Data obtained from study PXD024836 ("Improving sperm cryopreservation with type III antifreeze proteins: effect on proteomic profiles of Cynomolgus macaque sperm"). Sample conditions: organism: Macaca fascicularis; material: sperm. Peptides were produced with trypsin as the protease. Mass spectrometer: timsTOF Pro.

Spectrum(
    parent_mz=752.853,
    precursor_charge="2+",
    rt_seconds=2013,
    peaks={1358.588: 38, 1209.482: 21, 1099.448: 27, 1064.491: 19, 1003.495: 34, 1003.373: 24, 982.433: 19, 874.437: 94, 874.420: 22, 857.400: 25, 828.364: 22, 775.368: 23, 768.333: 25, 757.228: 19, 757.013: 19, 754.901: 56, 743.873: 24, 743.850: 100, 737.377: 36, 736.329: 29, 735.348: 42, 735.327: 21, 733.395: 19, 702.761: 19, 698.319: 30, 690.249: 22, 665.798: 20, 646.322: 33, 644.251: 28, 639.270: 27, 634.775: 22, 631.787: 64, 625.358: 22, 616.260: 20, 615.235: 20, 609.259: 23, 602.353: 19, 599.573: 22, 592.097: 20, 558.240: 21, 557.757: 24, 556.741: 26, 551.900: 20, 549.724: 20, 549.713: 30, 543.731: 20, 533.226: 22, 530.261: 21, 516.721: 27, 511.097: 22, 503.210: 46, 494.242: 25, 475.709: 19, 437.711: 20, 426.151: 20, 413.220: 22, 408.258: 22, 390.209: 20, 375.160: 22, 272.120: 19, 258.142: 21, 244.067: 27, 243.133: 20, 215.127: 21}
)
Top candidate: ELMEQHSQDFIK, probability 0.95
Modifications: none
Calculated monoisotopic mass: 1503.7028 Da
Intensity explained: 28%
Precursor neutral mass: 1503.691 Da
Cleavage: one end was not made by the enzyme
Order not shown by the fragments: E1-L2, M3-E4, S7-D9, F10-I11
Peak identities: 243.13 b2, 503.21 b4, 549.72 b9^2+, 557.76 y9-NH3^2+, 631.79 y10^2+, 737.38 y6, 743.85 precursor-H2O^2+, 768.33 b6, 857.40 y7-NH3, 874.44 y7, 1358.59 b11